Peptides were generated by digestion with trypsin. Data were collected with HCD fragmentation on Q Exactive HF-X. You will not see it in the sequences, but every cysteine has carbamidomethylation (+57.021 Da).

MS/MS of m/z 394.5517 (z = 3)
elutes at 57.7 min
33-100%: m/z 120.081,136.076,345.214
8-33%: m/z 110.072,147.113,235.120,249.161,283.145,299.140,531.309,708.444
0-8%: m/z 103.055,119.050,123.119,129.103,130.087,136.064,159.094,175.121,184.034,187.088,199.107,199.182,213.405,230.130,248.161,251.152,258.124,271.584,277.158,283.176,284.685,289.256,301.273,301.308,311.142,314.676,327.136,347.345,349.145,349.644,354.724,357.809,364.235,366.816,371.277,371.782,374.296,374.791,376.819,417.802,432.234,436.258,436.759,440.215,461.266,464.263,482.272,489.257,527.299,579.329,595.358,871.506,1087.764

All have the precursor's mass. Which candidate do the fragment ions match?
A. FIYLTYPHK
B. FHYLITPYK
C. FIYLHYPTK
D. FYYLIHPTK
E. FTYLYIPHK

D, FYYLIHPTK.

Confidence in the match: very high
Peak labels:
* 147.113 = y1
* 248.161 = y2
* 345.214 = y3
* 482.272 = y4
* 595.358 = y5
* 708.444 = y6
* 354.724 = y6++
* 871.506 = y7
* 436.258 = y7++
* 311.142 = b2
* 129.103 = y1-H2O
* 130.087 = y1-NH3
* 464.263 = y4-H2O
* 283.145 = a2
* 199.107 = internal-PT
* 235.120 = internal-HP
* 249.161 = internal-YL-CO
* 251.152 = internal-IH
* 277.158 = internal-YL
* 299.140 = internal-YY-CO
* 327.136 = internal-YY
* 364.235 = internal-LIH
* 527.299 = internal-YLIH
* 110.072 = immonium H
* 120.081 = immonium F
* 136.076 = immonium Y